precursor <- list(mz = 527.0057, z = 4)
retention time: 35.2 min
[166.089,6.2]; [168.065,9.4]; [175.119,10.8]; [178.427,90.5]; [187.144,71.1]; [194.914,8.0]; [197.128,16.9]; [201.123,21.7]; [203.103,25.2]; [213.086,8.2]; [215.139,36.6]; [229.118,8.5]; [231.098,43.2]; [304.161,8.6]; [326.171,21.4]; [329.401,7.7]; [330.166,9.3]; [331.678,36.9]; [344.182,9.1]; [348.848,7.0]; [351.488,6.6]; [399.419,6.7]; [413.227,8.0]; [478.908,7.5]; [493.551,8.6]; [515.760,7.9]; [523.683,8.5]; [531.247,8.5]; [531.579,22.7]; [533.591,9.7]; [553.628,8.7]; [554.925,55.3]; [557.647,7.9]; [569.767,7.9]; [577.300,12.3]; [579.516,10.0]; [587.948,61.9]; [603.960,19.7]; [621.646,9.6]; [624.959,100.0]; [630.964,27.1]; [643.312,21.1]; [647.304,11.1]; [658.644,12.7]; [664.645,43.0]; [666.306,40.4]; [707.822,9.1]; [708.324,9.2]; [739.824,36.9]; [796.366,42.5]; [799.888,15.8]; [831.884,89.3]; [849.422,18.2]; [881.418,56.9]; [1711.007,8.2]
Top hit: ITEVALM[+15.9949]GHLSC[+57.0215]DTKEER - near certain
Calculated monoisotopic mass: 2103.9929 Da; Error: +0.4 ppm; Cleavages seen: 10 of 17; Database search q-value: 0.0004; From protein: Apolipoprotein B-100 (APOB, P04114); Location: 1101-1118
Matched peaks:
[166.089,6.2] <?>; [168.065,9.4] <?>; [175.119,10.8] <y1>; [178.427,90.5] <?>; [187.144,71.1] <a2>; [194.914,8.0] <?>; [197.128,16.9] <b2-H2O>; [201.123,21.7] <internal LS>; [203.103,25.2] <internal TE-CO>; [213.086,8.2] <internal TE-H2O>; [215.139,36.6] <b2>; [229.118,8.5] <internal EV>; [231.098,43.2] <internal TE>; [304.161,8.6] <y2>; [326.171,21.4] <b3-H2O>; [329.401,7.7] <?>; [330.166,9.3] <internal TEV>; [331.678,36.9] <y5²⁺>; [344.182,9.1] <b3>; [348.848,7.0] <?>; [351.488,6.6] <?>; [399.419,6.7] <?>; [413.227,8.0] <?>; [478.908,7.5] <?>; [493.551,8.6] <y12³⁺>; [515.760,7.9] <?>; [523.683,8.5] <?>; [531.247,8.5] <y13³⁺>; [531.579,22.7] <?>; [533.591,9.7] <?>; [553.628,8.7] <?>; [554.925,55.3] <y14³⁺>; [557.647,7.9] <?>; [569.767,7.9] <?>; [577.300,12.3] <?>; [579.516,10.0] <?>; [587.948,61.9] <y15³⁺>; [603.960,19.7] <?>; [621.646,9.6] <?>; [624.959,100.0] <?>; [630.964,27.1] <y16³⁺>; [643.312,21.1] <?>; [647.304,11.1] <?>; [658.644,12.7] <?>; [664.645,43.0] <y17³⁺>; [666.306,40.4] <y11²⁺>; [707.822,9.1] <y12-CH4SO²⁺>; [708.324,9.2] <y12-CH4SO²⁺ iso1>; [739.824,36.9] <y12²⁺>; [796.366,42.5] <y13²⁺>; [799.888,15.8] <y14-CH4SO²⁺>; [831.884,89.3] <y14²⁺>; [849.422,18.2] <y15-CH4SO²⁺>; [881.418,56.9] <y15²⁺>; [1711.007,8.2] <?>

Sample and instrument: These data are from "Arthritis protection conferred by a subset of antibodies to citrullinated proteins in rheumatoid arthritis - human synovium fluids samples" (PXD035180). Species: Homo sapiens. Conditions of this sample: material: synovial fluid, immunoprecipitated; clinical group: rheumatoid arthritis. Digest: trypsin. Fragmentation was carried out by HCD, with Orbitrap Fusion Lumos as the instrument.